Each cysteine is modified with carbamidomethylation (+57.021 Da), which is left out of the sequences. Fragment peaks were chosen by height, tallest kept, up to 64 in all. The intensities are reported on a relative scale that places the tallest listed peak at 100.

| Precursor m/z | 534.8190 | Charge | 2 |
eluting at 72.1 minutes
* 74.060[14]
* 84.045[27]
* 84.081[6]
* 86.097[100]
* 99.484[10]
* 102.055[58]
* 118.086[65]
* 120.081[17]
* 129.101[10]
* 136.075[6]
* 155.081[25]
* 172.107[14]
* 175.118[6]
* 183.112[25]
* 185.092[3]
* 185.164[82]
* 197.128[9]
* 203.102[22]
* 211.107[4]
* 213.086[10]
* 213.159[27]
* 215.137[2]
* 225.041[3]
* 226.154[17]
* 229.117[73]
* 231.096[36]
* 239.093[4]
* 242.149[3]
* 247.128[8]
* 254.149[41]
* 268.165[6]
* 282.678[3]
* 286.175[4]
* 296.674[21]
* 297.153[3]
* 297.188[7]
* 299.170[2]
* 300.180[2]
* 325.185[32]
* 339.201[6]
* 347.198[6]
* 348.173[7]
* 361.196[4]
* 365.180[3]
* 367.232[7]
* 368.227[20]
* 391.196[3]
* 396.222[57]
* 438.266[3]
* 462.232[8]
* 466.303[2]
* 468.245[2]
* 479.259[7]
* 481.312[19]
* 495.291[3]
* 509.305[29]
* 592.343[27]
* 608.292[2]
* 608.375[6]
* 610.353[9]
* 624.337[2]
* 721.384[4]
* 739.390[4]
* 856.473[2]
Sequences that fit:
#1 VLPGVAALTEV (0.99)
Mods: none; Formula: C49H85N11O15; Calculated monoisotopic mass: 1067.6227 Da; Bond coverage: 7 of 10; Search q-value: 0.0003; Taxon: Phaeodactylum tricornutum; Observed mass: 1067.623 Da
Identified fragments: {"imm T": 74.060, "imm E-H2O": 84.045, "imm L/I": 86.097, "imm E": 102.055, "y1": 118.086, "a2": 185.164, "b2": 213.159, "y2-H2O": 229.117, "int(VAA)": 242.149, "y2": 247.128, "int(PGV)": 254.149, "int(LPG)": 268.165, "int(ALT)": 286.175, "int(GVAA)": 299.170, "int(PGVA)": 325.185, "y3": 348.173, "b4": 367.232, "int(PGVAA)": 396.222, "b5": 466.303, "int(PGVAAL)": 509.305, "b7": 608.375, "y9": 856.473}

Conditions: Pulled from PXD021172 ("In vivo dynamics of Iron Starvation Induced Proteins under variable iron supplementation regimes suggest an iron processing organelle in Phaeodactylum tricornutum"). The sample was sourced from Phaeodactylum tricornutum. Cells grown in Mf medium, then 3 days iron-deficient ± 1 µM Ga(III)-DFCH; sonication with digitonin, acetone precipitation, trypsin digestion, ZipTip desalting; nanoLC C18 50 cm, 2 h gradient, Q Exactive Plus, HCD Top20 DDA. Conditions of this sample: material: cells. The protease used was trypsin. The peptides were measured on Q Exactive Plus.